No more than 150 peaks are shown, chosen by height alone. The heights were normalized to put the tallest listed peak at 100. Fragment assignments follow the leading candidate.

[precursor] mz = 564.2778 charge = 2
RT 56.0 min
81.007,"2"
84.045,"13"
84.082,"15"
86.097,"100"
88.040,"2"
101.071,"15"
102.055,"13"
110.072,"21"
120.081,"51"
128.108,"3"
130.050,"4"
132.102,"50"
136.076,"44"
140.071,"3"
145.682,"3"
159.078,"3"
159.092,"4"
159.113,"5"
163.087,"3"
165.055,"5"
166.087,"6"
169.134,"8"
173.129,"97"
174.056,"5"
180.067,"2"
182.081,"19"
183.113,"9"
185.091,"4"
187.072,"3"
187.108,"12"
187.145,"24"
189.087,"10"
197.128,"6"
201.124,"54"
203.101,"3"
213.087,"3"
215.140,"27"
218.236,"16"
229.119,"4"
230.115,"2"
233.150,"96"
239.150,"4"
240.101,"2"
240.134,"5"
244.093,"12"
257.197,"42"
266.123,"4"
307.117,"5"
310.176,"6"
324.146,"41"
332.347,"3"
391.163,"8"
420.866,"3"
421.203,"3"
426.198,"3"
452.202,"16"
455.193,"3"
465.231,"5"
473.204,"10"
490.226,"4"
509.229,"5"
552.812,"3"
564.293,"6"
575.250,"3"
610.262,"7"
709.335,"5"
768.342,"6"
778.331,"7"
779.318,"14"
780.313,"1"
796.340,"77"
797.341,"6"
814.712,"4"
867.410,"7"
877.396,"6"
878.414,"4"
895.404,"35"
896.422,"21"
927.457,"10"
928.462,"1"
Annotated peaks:
* 132.10 = y1 +I
* 233.15 = y2 +T
* 324.15 = b2 +WH
* 452.20 = b3 +Q
* 796.34 = b7
* 895.40 = b8 +V
* 215.14 = y2-18
* 778.33 = b7-18
* 779.32 = b7-17
* 877.40 = b8-18
* 490.23 = b9-17(2+)
* 768.34 = a7
* 867.41 = a8
* 159.08 = TG internal
* 173.13 = VT-28 internal
* 183.11 = VT-18 internal
* 187.07 = GE internal
* 201.12 = VT internal
* 229.12 = EV internal
* 230.12 = QT internal
* 244.09 = GGE internal
* 266.12 = HQ internal
* 84.05 = imm E-18
* 86.10 = imm L/I
* 101.07 = imm Q
* 102.06 = imm E
* 110.07 = imm H
* 159.09 = imm W
* 797.34 = b7 iso1
Suggested sequence: WHQTGGEVTI [99%]
PTMs: none
Theoretical neutral mass: 1126.5407 Da
Error: +0.3 ppm
Intensity explained: 63%
Bonds covered: 5 of 9
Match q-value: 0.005
From protein: Cysteine and histidine-rich domain-containing protein 1 (CHORDC1, Q9UHD1)
Protein positions: 234-243
Organism: Homo sapiens
Order not shown by the fragments: W1-H2, T4-E7

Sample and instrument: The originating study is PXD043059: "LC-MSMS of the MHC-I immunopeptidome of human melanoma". This one is from Homo sapiens. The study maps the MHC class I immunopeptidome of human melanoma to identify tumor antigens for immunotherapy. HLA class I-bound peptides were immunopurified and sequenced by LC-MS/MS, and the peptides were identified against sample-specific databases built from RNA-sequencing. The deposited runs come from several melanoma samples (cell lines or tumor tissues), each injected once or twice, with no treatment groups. Recorded for this sample: extract: MHC class I immunoprecipitated peptides. Sample preparation did not include digestion with a protease. Tandem mass spectra were obtained on orbitrap.